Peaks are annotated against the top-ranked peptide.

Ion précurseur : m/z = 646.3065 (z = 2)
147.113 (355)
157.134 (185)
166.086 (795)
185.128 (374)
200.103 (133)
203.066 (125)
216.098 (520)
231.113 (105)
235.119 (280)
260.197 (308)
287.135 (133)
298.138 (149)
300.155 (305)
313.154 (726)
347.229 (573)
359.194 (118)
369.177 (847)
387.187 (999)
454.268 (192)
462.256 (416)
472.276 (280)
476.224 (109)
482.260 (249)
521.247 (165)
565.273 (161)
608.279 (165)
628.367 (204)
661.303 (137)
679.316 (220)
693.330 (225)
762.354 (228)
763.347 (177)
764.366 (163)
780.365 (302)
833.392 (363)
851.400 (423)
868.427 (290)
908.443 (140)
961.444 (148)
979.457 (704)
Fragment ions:
* 166.086 = y1
* 313.154 = y2
* 216.098 = b2
* 287.135 = b3
* 521.247 = b5
* 608.279 = b6
* 679.316 = b7
* 780.365 = b8
* 851.400 = b9
* 979.457 = b10
* 661.303 = b7-H2O
* 762.354 = b8-H2O
* 833.392 = b9-H2O
* 961.444 = b10-H2O
* 200.103 = int AQ
* 235.119 = int PH
* 565.273 = int PHSATA
Top hit: TNAPHSATAQFF
Match confidence: 99%
Could also be: none
Cleavages seen: 9 of 11
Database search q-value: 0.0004
Source protein: Peptidyl-prolyl cis-trans isomerase (ppiB, Q1LPF8)
Location: 90-101
Organism: Cupriavidus metallidurans
Precursor neutral mass: 1290.598 Da
Cleavage: one end was not made by the enzyme

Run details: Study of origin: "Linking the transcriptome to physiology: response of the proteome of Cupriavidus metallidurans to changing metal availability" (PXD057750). Species: Cupriavidus metallidurans CH34. Sample details: medium: Tris-buffered mineral salt medium with sodium gluconate. Proteolytic enzyme: trypsin. Spectra from Orbitrap Exploris 480, fragmentation method HCD.